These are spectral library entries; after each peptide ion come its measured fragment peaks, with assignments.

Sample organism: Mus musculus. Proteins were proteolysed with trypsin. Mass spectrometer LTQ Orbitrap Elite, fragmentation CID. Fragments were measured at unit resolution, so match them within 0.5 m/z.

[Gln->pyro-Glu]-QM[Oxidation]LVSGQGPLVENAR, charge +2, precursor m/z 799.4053
241.08 6 b2-H2O+
243.23 6
246.17 23 y2+
259.00 45 b2+
281.24 8
287.25 5
297.18 5
308.30 10
309.32 6
338.18 6
343.32 8 y3-NH3+
344.39 22 a3+
355.28 6 b3-NH3+
360.27 41 y3+
372.11 100 b3+
374.35 6
394.43 5
421.44 10
443.45 16 a4+
466.42 4
471.32 44 b4+
485.27 7
487.44 5
489.25 77 y4+
490.42 8 y4+ isotope
505.42 5
508.25 12
510.44 5
520.51 5
540.21 5 b5-H2O+
541.41 7 b5-NH3+
558.39 9 b5+
568.54 5
571.65 6
588.43 22 y5+
597.52 6 b6-H2O+
615.30 4 b6+
639.40 6
642.56 8
658.40 4
685.64 5
693.66 6
717.56 6
722.47 7
736.48 10
744.90 5
781.49 19 y7-NH3+
782.50 20 b8-H2O+
849.81 5
855.61 75 y8+
875.47 5
882.55 6
932.67 11
933.56 6
984.83 5
1040.74 15 y10+
1041.76 6 y10+ isotope
1092.94 6
1109.58 28 b11+
1110.62 5
1111.73 5
1127.75 28 y11+
1205.04 5
1387.11 7
Est. probability: 99%